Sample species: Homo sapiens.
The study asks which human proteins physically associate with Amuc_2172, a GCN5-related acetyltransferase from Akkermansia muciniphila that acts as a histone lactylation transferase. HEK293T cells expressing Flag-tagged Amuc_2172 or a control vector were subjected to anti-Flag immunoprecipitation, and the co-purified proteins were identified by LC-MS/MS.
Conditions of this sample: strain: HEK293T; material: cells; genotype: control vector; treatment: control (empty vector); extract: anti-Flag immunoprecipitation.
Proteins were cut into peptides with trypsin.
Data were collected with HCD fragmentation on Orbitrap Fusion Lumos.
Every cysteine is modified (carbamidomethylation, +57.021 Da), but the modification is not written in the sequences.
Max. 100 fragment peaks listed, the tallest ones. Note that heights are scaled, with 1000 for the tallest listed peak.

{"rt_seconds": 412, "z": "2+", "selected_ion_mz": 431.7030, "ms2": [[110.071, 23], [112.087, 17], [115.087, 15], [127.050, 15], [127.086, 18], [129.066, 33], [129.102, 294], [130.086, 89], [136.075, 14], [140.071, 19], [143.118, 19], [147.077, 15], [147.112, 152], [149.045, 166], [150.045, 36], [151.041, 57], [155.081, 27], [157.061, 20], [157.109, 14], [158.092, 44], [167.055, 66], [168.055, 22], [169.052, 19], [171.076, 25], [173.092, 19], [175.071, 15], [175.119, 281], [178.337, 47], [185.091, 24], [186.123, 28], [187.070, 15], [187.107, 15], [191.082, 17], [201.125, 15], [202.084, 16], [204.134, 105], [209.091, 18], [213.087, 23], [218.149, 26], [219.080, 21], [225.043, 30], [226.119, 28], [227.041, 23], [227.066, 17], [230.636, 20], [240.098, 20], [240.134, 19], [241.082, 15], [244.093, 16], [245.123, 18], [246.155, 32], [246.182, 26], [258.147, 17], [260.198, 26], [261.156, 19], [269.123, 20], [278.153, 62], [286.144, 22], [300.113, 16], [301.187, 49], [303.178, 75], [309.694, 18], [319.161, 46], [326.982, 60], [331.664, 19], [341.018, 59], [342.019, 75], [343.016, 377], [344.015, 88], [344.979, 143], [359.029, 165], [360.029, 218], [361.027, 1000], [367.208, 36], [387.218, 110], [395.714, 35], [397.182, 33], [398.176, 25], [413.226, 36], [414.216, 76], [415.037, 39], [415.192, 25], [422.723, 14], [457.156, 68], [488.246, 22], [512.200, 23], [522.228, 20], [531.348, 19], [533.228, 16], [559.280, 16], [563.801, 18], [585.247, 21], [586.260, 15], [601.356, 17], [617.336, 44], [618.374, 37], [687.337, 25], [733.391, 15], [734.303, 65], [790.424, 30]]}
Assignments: 147.11: y1 +K, 278.15: y2 +M, 522.23: y4 +ED, 734.30: y6 +PD, 585.25: b5, 129.10: y1-H2O, 130.09: y1-NH3
Best candidate: KPDEDMK (strong)
PTMs: none; Formula: C35H59N9O14S; Mass error: +1.4 ppm; Share of listed intensity explained: 12%; Protein match: Nuclear pore complex protein Nup98-Nup96 (NUP98, P52948); Residues: 1207-1213; Protein's organism: Homo sapiens